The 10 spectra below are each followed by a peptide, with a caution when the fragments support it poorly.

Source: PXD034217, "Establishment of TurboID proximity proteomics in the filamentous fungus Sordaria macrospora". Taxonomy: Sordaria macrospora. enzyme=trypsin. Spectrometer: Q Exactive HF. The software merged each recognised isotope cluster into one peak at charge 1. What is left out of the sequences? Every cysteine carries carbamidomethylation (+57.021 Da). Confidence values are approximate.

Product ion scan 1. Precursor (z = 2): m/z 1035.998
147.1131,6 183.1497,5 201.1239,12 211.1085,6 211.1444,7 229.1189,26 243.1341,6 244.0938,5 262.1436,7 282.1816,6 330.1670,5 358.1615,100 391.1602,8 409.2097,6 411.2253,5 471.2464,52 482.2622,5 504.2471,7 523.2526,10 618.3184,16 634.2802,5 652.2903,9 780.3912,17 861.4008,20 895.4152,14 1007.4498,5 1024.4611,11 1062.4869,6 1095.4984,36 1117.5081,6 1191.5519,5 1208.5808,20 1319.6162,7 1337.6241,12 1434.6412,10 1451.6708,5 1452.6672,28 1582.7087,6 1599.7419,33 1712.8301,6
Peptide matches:
1. IMPLAEAVEGYNLFDNM[Oxidation]K (prob. 40%)
Peak assignments:
147.1131,6[y1] 183.1497,5[?] 201.1239,12[?] 211.1085,6[?] 211.1444,7[?] 229.1189,26[?] 243.1341,6[?] 244.0938,5[?] 262.1436,7[?] 282.1816,6[?] 330.1670,5[?] 358.1615,100[?] 391.1602,8[y3-NH3] 409.2097,6[?] 411.2253,5[?] 471.2464,52[?] 482.2622,5[?] 504.2471,7[?] 523.2526,10[?] 618.3184,16[?] 634.2802,5[?] 652.2903,9[?] 780.3912,17[?] 861.4008,20[?] 895.4152,14[?] 1007.4498,5[?] 1024.4611,11[?] 1062.4869,6[?] 1095.4984,36[?] 1117.5081,6[y9] 1191.5519,5[?] 1208.5808,20[?] 1319.6162,7[?] 1337.6241,12[?] 1434.6412,10[?] 1451.6708,5[?] 1452.6672,28[?] 1582.7087,6[?] 1599.7419,33[?] 1712.8301,6[?]

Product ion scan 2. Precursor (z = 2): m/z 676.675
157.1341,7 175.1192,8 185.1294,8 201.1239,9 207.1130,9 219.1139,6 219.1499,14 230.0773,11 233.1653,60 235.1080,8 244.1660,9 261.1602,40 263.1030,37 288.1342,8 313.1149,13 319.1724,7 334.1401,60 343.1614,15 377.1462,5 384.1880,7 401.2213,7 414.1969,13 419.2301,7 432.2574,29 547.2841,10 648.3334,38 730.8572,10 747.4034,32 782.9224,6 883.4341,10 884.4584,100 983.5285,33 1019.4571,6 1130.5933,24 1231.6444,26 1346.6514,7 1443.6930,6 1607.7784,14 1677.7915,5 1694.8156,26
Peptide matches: no peptide assigned

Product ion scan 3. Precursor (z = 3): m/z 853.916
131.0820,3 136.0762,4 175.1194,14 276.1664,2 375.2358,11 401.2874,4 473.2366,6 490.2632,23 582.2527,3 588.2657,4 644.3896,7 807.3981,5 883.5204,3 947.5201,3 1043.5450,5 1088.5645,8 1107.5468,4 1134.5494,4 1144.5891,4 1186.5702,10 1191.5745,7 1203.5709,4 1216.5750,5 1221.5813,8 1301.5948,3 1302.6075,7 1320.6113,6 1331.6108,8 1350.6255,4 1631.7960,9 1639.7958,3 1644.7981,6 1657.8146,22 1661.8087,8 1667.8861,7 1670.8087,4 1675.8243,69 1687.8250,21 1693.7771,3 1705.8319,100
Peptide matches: no peptide assigned

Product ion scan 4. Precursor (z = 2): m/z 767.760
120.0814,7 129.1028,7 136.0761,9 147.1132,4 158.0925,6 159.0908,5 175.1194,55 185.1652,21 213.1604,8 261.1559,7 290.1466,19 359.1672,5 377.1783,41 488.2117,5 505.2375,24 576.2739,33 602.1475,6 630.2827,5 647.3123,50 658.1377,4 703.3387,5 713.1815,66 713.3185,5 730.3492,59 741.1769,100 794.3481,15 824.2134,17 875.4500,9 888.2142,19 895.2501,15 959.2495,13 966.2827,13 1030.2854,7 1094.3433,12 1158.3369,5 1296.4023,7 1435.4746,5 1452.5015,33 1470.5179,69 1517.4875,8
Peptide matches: unidentified

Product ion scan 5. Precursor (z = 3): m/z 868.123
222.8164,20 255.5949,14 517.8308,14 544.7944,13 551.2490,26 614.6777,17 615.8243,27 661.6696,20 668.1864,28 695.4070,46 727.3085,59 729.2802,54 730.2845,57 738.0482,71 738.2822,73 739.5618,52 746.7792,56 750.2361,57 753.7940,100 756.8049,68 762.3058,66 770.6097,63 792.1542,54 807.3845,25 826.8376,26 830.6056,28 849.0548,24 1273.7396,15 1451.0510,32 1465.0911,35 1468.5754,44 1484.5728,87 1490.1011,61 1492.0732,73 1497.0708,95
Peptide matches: unidentified

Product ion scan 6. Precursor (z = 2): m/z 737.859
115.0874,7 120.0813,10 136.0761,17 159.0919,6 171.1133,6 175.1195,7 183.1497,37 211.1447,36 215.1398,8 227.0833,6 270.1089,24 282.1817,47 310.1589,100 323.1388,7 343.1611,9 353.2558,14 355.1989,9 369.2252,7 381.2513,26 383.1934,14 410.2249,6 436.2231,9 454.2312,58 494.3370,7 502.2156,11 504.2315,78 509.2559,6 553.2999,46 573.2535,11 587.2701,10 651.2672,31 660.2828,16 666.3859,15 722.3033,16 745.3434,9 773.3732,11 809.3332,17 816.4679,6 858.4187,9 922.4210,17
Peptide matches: unassigned

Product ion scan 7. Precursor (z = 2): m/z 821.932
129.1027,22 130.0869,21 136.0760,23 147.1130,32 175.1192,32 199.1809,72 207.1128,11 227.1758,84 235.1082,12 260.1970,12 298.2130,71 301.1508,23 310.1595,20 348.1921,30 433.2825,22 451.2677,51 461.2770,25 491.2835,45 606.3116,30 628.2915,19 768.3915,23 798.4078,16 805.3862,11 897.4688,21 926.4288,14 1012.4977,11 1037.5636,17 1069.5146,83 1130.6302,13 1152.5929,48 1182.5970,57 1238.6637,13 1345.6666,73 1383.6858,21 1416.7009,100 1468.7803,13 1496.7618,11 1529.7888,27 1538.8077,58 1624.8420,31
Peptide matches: no reliable match

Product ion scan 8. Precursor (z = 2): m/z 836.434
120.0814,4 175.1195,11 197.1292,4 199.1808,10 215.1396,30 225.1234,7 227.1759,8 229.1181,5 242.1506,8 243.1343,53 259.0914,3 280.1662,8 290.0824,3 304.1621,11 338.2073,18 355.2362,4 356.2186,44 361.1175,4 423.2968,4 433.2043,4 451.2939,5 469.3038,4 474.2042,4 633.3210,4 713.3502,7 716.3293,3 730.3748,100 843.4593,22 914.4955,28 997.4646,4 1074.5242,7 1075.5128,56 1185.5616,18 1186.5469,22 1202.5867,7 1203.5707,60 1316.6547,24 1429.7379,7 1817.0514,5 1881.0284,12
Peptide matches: no reliable match

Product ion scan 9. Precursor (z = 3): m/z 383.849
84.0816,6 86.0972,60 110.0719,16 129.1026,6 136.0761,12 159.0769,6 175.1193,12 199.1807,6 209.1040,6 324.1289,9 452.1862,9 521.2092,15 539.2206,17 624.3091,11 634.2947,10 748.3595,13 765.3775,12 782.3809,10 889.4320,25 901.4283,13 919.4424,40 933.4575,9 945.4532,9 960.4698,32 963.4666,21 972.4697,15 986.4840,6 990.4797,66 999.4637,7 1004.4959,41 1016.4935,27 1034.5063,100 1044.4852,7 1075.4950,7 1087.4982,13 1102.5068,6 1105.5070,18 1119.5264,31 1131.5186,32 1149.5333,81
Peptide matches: unassigned

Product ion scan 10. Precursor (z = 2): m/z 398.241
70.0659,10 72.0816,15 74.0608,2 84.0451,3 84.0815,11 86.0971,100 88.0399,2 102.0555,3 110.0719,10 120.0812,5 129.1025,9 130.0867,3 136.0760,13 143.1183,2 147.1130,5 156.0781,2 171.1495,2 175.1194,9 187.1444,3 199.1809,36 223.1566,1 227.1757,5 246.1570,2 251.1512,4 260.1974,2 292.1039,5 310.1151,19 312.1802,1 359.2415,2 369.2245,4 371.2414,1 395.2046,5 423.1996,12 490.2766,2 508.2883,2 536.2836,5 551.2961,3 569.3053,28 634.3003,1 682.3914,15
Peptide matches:
1. LLGDHLK (prob. 60%)
Peak assignments:
70.0659,10[?] 72.0816,15[?] 74.0608,2[?] 84.0451,3[?] 84.0815,11[immonium K-NH3] 86.0971,100[immonium L/I] 88.0399,2[immonium D] 102.0555,3[?] 110.0719,10[immonium H] 120.0812,5[?] 129.1025,9[y1-H2O] 130.0867,3[y1-NH3] 136.0760,13[?] 143.1183,2[?] 147.1130,5[y1] 156.0781,2[?] 171.1495,2[?] 175.1194,9[?] 187.1444,3[?] 199.1809,36[a2] 223.1566,1[HL-CO internal] 227.1757,5[b2] 246.1570,2[?] 251.1512,4[HL internal] 260.1974,2[y2] 292.1039,5[?] 310.1151,19[GDH internal] 312.1802,1[?] 359.2415,2[?] 369.2245,4[?] 371.2414,1[?] 395.2046,5[?] 423.1996,12[LGDH internal] 490.2766,2[?] 508.2883,2[a5] 536.2836,5[b5] 551.2961,3[y5-H2O] 569.3053,28[y5] 634.3003,1[?] 682.3914,15[y6]